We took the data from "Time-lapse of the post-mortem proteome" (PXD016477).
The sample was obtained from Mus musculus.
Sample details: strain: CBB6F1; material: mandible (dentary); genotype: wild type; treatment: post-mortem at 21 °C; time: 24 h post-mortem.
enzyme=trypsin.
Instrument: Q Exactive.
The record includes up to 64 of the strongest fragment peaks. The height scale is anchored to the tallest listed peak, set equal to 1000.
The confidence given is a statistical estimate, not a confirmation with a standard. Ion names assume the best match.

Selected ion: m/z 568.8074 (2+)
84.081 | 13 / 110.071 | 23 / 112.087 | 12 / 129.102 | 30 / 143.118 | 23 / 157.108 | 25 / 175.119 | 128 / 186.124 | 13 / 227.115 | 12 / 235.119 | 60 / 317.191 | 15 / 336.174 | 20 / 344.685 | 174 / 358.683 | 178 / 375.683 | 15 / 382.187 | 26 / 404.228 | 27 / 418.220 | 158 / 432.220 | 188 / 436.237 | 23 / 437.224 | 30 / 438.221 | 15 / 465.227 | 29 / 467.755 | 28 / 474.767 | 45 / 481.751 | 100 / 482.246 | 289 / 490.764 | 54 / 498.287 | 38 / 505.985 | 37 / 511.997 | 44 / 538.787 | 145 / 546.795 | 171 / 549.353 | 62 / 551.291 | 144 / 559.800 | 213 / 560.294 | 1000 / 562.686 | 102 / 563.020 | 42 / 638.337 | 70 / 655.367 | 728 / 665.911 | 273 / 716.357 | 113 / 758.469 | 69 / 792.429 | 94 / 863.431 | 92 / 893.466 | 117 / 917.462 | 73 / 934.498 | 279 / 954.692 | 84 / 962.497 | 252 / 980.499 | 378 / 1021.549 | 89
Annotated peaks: 560.294 = p-NH3^2+, 655.367 = y5, 980.499 = y8, 482.246 = b4, 934.498 = a8, 962.497 = b8, 559.800 = p-H2O^2+, 432.220 = b7^2+, 358.683 = b6^2+, 175.119 = y1, 893.466 = y7, 716.357 = b6, 481.751 = b8^2+, 792.429 = y6, 863.431 = b7, 638.337 = y5-NH3, 235.119 = HP internal, 490.764 = y8^2+, 465.227 = b4-NH3, 404.228 = y3-NH3, 382.187 = PHF internal, 157.108 = y1-H2O, 110.071 = imm H, 317.191 = a3, 112.087 = imm R-NH3, 227.115 = b2-NH3
Ranked matches:
* RSTHPHFVR	confident, 99%
Mods: none
Formula: C50H77N19O12
Calculated mass: 1135.5999 Da
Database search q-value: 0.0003
Observed mass: 1135.600 Da
Termini: one end was not made by the enzyme
Order not shown by the fragments: P5-H6